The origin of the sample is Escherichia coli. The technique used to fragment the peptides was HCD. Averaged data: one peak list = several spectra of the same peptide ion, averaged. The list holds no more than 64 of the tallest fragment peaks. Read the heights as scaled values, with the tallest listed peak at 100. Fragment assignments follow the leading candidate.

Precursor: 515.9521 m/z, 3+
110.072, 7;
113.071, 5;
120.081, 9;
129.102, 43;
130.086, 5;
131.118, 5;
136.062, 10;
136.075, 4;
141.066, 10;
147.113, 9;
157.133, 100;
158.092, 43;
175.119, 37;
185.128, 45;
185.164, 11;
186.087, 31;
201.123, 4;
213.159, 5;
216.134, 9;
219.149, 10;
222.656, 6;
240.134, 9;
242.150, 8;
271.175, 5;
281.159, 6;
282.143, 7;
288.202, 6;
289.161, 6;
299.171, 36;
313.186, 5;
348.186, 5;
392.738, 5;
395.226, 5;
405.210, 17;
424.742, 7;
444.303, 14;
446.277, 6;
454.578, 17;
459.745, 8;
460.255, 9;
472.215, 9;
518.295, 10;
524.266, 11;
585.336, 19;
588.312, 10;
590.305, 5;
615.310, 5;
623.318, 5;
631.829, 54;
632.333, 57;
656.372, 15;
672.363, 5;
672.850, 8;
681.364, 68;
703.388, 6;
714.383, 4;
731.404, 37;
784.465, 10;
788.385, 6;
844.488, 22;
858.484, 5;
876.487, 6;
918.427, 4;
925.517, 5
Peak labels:
a(2): 157.133
y(1)-NH3: 158.092
y(1): 175.119
b(2): 185.128
internal IV-CO: 185.164
internal IV: 213.159
internal SK: 216.134
y(3)++: 222.656
y(2)-NH3: 271.175
y(2): 288.202
y(6)++: 395.226
y(3): 444.303
y(11)+++: 454.578
y(7)++: 459.745
y(8)++: 524.266
y(9)++: 588.312
y(10)-NH3++: 623.318
y(10)++: 631.829
y(10)++ isotope: 632.333
y(11)-H2O++: 672.363
y(11)-NH3++: 672.850
y(11)++: 681.364
Proposed peptide: AIVSKEEMVDRIR (confidence 99%)
PTMs: none; Elemental formula: C65H116N20O21S; Share of listed intensity explained: 54%; Cleavages seen: 9 of 12; Protein: 2-methylisocitrate lyase (prpB, P77541); Protein positions: 130-142; Taxon: Escherichia coli; Residues the ladder does not order: A1-I2, M8-D10